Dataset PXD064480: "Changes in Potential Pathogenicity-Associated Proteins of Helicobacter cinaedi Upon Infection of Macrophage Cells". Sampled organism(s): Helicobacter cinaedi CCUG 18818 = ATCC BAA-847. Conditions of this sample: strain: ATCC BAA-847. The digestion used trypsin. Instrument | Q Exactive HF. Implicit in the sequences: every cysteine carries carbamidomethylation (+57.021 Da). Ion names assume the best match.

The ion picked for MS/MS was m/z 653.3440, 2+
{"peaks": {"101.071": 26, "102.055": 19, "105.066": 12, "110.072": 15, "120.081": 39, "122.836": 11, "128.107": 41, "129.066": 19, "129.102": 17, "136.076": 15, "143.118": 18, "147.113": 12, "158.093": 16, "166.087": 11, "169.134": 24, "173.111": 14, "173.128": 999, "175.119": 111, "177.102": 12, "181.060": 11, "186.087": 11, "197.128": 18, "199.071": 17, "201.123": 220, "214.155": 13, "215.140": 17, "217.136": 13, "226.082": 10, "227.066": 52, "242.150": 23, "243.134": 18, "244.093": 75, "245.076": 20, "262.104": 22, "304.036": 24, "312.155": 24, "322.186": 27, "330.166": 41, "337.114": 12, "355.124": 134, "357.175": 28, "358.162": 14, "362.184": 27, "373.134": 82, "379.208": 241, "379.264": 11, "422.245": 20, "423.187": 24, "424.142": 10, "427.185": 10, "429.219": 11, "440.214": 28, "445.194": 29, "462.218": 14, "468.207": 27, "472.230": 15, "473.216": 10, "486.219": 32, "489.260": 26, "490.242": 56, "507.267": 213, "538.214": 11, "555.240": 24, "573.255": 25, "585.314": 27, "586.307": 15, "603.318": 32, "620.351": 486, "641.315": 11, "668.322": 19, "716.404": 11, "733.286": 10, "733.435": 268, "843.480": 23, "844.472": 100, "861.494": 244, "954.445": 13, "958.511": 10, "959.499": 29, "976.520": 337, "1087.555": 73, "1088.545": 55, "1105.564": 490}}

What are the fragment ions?
101.071 is imm Q, 102.055 is imm E, 120.081 is imm F, 158.093 is y1-NH3, 173.128 is a2, 175.119 is y1, 186.087 is internal QG, 201.123 is b2, 214.155 is internal QI-CO, 215.140 is internal IE-CO, 227.066 is internal ED-H2O, 242.150 is internal QI, 243.134 is internal IE, 244.093 is internal DQ, 245.076 is internal ED, 312.155 is b3-H2O, 322.186 is y2, 330.166 is b3, 355.124 is internal EDQ-H2O, 357.175 is internal DQI, 358.162 is internal IED, 362.184 is y3-NH3, 373.134 is internal EDQ, 379.208 is y3, 427.185 is b4-H2O, 445.194 is b4, 486.219 is internal IEDQ, 489.260 is y4-H2O, 490.242 is y4-NH3, 507.267 is y4, 555.240 is b5-H2O, 573.255 is b5, 620.351 is y5, 668.322 is b6-H2O, 716.404 is y6-NH3, 733.435 is y6, 844.472 is y7-NH3, 861.494 is y7, 958.511 is y8-H2O, 959.499 is y8-NH3, 976.520 is y8, 1087.555 is y9-H2O, 1088.545 is y9-NH3, 1105.564 is y9

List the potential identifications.
- SIEDQILQGFR - high

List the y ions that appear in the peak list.
y1, y2, y3, y4, y5, y6, y7, y8 and y9.

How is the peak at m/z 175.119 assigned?
The peak at m/z 175.119 is y1: the last residue (R), charge 1+.

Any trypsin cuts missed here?
No missed sites.

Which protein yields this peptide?
Transcription termination/antitermination protein NusA (nusA, A0AAI8MLH6), residues 124 to 134.